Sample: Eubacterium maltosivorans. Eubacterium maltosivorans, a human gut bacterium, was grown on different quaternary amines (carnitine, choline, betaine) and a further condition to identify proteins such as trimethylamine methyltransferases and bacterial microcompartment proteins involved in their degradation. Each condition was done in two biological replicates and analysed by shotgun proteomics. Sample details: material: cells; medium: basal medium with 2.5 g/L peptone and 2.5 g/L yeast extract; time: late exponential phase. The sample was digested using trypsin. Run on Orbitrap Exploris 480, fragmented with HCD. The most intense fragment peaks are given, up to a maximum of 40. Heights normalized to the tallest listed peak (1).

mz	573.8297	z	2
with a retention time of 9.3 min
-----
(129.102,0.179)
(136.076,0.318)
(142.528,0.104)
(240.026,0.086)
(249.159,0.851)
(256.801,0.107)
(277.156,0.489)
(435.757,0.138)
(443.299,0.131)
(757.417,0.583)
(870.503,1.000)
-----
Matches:
1. YIIGQEPAKK - 90%
Elemental formula: C53H87N13O15
Theoretical neutral mass: 1145.6445 Da
Precursor mass error: +0.3 ppm
Cleavages seen: 3 of 9
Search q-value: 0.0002
Protein: ATP-dependent protease ATPase subunit HslU (CPZ25_004790, A0A2A5TG64)
Residues: 18-27
Measured neutral mass: 1145.645 Da
Residues whose order the peaks leave open: Y1-I2, G4-E6, P7-K10
Peak labels: [(129.102, "y1-H2O"), (136.076, "immonium Y"), (249.159, "a2"), (277.156, "b2"), (435.757, "y8 2+"), (443.299, "y4"), (757.417, "y7"), (870.503, "y8")]